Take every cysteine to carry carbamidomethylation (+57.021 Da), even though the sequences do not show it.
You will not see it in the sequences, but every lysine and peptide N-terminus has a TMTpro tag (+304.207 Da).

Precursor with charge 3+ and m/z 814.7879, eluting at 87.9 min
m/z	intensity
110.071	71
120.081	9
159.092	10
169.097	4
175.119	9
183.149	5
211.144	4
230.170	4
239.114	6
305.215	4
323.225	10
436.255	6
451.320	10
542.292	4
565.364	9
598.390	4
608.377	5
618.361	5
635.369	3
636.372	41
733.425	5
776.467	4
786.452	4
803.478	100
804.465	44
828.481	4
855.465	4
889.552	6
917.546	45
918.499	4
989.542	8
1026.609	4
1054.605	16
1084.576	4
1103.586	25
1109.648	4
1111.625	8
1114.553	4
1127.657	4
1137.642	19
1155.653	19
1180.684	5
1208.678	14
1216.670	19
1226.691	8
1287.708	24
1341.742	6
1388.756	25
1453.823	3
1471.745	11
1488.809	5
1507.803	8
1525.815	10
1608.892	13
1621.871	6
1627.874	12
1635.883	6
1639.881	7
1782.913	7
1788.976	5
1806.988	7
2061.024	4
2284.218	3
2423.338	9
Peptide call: MTVPALHTAINADPLFGTLR, probability 99%
PTMs: only the fixed ones
Precursor error: -0.3 ppm
Explained intensity: 78%
Cleavages seen: 13 of 19
Source protein: FERM and PDZ domain-containing protein 4 (Frmpd4, A0A8I6ALA6)
Neutral mass: 2441.342 Da
Order not shown by the fragments: T2-V3, P14-L19
Ion assignments:
| m/z | ion |
|---|---|
| 110.071 | immonium H |
| 120.081 | immonium F |
| 169.097 | internal PA |
| 175.119 | y1+ |
| 183.149 | internal PL-CO |
| 211.144 | internal PL |
| 239.114 | internal HT |
| 305.215 | whole tag |
| 436.255 | b1+ |
| 608.377 | a3+ |
| 618.361 | b3-H2O+ |
| 636.372 | b3+ |
| 733.425 | b4+ |
| 776.467 | a5+ |
| 786.452 | b5-H2O+ |
| 803.478 | y7+ |
| 804.465 | b5+ |
| 855.465 | y16++ |
| 889.552 | a6+ |
| 917.546 | b6+ |
| 918.499 | y8+ |
| 989.542 | y9+ |
| 1026.609 | a7+ |
| 1054.605 | b7+ |
| 1103.586 | y10+ |
| 1127.657 | a8+ |
| 1137.642 | b8-H2O+ |
| 1155.653 | b8+ |
| 1208.678 | b9-H2O+ |
| 1216.670 | y11+ |
| 1226.691 | b9+ |
| 1287.708 | y12+ |
| 1388.756 | y13+ |
| 1453.823 | b11+ |
| 1525.815 | y14+ |
| 1621.871 | b13-H2O+ |
| 1639.881 | b13+ |
| 1788.976 | y17-H2O+ |
| 1806.988 | y17+ |

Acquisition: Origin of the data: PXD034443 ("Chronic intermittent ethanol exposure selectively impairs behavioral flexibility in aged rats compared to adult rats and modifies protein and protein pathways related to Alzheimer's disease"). Organism: Rattus norvegicus. The digesting enzyme was trypsin. Source instrument: Q Exactive HF.